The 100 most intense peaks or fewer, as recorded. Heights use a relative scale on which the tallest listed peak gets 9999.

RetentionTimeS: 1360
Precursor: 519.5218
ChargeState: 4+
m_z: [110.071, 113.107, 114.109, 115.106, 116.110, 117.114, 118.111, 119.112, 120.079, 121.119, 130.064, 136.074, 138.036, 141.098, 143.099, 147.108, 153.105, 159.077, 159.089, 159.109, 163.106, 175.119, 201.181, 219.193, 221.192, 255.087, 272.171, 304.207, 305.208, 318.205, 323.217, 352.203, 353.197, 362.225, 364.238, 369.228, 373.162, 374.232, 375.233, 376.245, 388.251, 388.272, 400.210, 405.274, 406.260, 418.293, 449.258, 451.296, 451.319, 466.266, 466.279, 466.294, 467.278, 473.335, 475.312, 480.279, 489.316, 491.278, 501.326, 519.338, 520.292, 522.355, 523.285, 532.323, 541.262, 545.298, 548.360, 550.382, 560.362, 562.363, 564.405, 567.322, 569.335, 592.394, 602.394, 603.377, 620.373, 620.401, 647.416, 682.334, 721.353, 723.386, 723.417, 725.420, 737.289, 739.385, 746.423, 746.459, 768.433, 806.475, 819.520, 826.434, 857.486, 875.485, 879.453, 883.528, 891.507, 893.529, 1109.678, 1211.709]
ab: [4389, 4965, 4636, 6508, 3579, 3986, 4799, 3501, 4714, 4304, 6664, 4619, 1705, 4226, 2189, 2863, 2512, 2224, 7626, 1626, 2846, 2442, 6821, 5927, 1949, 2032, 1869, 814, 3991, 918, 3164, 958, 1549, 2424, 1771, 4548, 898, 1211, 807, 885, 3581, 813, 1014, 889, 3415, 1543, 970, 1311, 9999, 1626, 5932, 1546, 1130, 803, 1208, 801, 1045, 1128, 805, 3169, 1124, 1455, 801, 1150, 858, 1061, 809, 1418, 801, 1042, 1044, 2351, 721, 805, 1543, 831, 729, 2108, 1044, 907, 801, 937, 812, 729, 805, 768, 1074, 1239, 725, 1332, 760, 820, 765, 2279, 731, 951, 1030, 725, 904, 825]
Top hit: (itraq8)-TLTWSVADASGDTPPPR (firm)
Mods: an iTRAQ 8-plex tag on the N-terminus; Bond coverage: 9 of 16; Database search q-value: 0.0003; Protein match: Nitrile-specifier protein (Ahy_B04g068970, A0A444ZBG5); Observed mass: 2074.058 Da
Peak identities: 113.11 tag reporter, 114.11 tag reporter, 115.11 tag reporter, 116.11 tag reporter, 117.11 tag reporter, 118.11 tag reporter, 119.11 tag reporter, 121.12 tag reporter, 175.12 y1, 272.17 y2, 352.20 y3-NH3, 369.23 y3, 406.26 b1, 449.26 y4-NH3, 466.28 y4, 467.28 y4 isotope, 501.33 b2-H2O, 567.32 y5, 592.39 a3, 602.39 b3-H2O, 620.40 b3, 721.35 y7-H2O, 739.39 y7, 806.48 b4, 875.49 b5-H2O

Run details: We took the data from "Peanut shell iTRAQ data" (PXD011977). Source species: Arachis hypogaea. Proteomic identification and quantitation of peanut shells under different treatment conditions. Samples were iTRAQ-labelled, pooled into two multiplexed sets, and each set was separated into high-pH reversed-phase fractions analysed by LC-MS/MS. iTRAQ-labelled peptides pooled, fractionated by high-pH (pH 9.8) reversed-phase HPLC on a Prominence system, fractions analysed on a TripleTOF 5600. Sample details: run type: fraction series; material: shell; extract: high-pH reversed-phase peptide fraction; itraq channels: mixed treatment conditions. Enzymatic digestion was performed using trypsin. Instrument for these spectra: TripleTOF 5600.